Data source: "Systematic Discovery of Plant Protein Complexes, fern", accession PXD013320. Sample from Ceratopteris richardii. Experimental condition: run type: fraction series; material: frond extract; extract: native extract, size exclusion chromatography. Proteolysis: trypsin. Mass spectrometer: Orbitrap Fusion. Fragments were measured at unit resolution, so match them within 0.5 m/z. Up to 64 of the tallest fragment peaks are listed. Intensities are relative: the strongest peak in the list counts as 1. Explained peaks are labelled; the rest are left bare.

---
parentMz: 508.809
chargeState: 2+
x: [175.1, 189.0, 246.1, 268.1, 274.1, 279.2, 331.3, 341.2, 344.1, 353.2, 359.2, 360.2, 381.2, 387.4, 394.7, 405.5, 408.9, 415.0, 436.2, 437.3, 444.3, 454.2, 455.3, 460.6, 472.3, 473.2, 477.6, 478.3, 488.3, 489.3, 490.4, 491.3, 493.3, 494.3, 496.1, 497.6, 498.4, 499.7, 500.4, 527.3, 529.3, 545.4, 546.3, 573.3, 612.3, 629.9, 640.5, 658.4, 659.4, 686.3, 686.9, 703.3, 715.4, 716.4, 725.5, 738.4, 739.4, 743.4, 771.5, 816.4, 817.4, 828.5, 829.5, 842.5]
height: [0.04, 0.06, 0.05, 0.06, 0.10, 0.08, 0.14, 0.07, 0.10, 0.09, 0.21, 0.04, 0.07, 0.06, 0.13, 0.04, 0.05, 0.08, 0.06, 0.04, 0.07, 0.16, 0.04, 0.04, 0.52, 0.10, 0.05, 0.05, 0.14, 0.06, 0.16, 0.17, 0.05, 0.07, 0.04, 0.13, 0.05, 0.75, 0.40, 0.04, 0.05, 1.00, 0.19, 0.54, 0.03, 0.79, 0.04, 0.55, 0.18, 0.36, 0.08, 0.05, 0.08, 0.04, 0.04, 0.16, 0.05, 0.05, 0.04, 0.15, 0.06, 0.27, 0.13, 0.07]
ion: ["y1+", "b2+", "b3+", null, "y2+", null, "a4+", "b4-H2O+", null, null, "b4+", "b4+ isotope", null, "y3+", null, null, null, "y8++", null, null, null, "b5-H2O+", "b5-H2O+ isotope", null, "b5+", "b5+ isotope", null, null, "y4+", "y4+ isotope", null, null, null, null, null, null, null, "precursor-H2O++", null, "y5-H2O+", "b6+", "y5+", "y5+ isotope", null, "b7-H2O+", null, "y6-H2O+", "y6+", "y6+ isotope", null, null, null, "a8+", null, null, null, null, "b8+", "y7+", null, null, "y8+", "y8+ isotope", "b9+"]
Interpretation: STGLLGTLVR
Certainty: secure
Molecular formula: C44H81N13O14; Matched intensity: 55%; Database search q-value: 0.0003; Protein match: Glutathione peroxidase (KP509_32G038600, A0A8T2QUQ0); Position in protein: 185-194; Protein's organism: Ceratopteris richardii; Order taken from the database: S1-T2